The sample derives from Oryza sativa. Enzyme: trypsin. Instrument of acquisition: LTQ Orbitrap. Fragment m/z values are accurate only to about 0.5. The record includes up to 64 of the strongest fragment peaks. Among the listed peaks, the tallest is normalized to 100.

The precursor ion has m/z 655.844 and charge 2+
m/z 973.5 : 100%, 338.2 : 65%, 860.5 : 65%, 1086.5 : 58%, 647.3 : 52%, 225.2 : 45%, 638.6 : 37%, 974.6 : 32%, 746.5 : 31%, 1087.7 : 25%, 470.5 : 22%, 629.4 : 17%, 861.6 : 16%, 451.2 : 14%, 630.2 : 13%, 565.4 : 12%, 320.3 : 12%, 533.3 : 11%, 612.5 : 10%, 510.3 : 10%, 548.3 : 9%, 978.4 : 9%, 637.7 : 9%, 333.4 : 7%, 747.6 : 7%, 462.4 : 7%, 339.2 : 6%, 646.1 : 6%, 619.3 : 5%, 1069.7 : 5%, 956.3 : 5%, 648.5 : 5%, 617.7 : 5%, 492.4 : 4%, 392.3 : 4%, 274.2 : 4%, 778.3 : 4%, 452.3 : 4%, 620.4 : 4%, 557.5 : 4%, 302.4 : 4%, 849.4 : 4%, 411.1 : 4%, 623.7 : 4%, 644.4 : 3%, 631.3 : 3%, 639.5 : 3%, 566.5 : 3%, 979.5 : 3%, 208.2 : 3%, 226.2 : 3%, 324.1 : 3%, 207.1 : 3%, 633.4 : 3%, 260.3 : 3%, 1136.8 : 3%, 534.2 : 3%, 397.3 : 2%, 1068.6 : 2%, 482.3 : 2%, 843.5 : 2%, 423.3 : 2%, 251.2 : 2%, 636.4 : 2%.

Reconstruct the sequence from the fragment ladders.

The precursor at m/z 655.844, charge 2+, has a neutral mass of 1309.673 Da.

y series from the C-terminal end, starting value H2O + H+ (19.018):
y ion 333.4: +314.4 = possibly K/Q + W
y ion 462.4: +129.0 = E
y ion 533.3: +70.9 = A
y ion 647.3: +114.0 = N
y ion 746.5: +99.2 = V
y ion 860.5: +114.0 = N
y ion 973.5: +113.0 = L/I
y ion 1086.5: +113.0 = L/I
Taking the last y ion from MH+ leaves 224.2 = possibly H + S

Stepping through the b ions from the N-terminus, beginning from a proton (1.007):
b2 225.2: +224.2 = possibly H + S
b3 338.2: +113.0 = L/I
b4 451.2: +113.0 = L/I
b5 565.4: +114.2 = N
b7 778.3: +212.9 = possibly G + R, or N + V
b8 849.4: +71.1 = A
b9 978.4: +129.0 = E
b11 1136.8: +158.4 = possibly A + S, or G + T
Subtract the last b ion from the whole peptide (MH+, less water): 155.9 = R

Partial sequence: <224.2>LLNVNAE<158.4>R. L is written for L/I.

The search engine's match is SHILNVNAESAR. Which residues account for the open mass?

SH accounts for the 224.2 gap (calc. 224.091).
SA accounts for the 158.4 gap (calc. 158.069).
Calculated mass 1309.674 Da; observed 1309.673 Da.

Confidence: secure, 99%
Explained peaks:
ion	m/z
b2-H2O	207.1
b2	225.2
b3-H2O	320.3
y3	333.4
b3	338.2
a4	423.3
b4	451.2
b4 M+1	452.3
y4	462.4
y5	533.3
y5 M+1	534.2
b5-NH3	548.3
b5	565.4
b5 M+1	566.5
y11^2+	612.5
y6-H2O	629.4
y6	647.3
y6 M+1	648.5
y7	746.5
y7 M+1	747.6
b7	778.3
y8-NH3	843.5
b8	849.4
y8	860.5
y8 M+1	861.6
y9	973.5
y9 M+1	974.6
b9	978.4
b9 M+1	979.5
y10-H2O	1068.6
y10-NH3	1069.7
y10	1086.5
y10 M+1	1087.7
b11	1136.8